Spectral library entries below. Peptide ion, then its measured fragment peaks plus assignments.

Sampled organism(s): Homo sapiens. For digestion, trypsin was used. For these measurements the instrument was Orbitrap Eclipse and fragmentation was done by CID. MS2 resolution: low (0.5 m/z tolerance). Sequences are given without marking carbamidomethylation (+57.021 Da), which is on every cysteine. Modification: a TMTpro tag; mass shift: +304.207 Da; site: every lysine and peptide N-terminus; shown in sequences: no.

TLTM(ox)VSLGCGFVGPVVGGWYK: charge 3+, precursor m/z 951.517
451.35  255 y(1)
605.56  387 y(8)++
614.38  546 y(2)
615.43  106 y(2) iso1
625.47  212
633.98  715 y(9)++
635.01  104
671.03  148 b(10)++
683.59  173 y(10)++
721.45  151
730.55  112
744.59  584 b(11)++
745.51  102
767.50  97 b(4)
782.67  113
785.58  95 y(12)++
794.06  811 b(12)++
794.89  101
800.51  186 y(3)
813.68  106 b(13)-H2O++
822.65  396 b(13)++
857.53  356 y(4)
858.49  127 y(4) iso1
865.61  96 y(13)++
866.57  510 b(5)
867.52  163 b(5) iso1
893.84  128
894.67  163
902.72  106
907.81  116
911.42  163
912.34  150
914.52  1000 y(5)
915.56  450 y(5) iso1
919.38  142
920.77  148 b(15)++
930.41  164
932.66  200
933.60  172
935.61  106 b(6)-H2O
970.36  275 b(16)++
998.74  225 b(17)++
1013.60  243 y(6)
1014.58  94 y(6) iso1
1026.96  96 b(18)++
1066.71  304 b(7)
1067.64  106 b(7) iso1
1120.35  387 b(19)++
1121.25  146
1201.93  346 b(20)++
1209.73  377 y(8)
1210.77  229 y(8) iso1
1266.77  772 y(9)
1267.79  403 y(9) iso1
1268.79  94
1283.70  91 b(9)
1365.88  137 y(10)
1487.80  142 b(11)
1488.79  145 b(11) iso1
1586.88  535 b(12)
1587.90  331 b(12) iso1
1588.88  94
1643.97  181 b(13)
1644.98  109 b(13) iso1
Est. probability: 0.99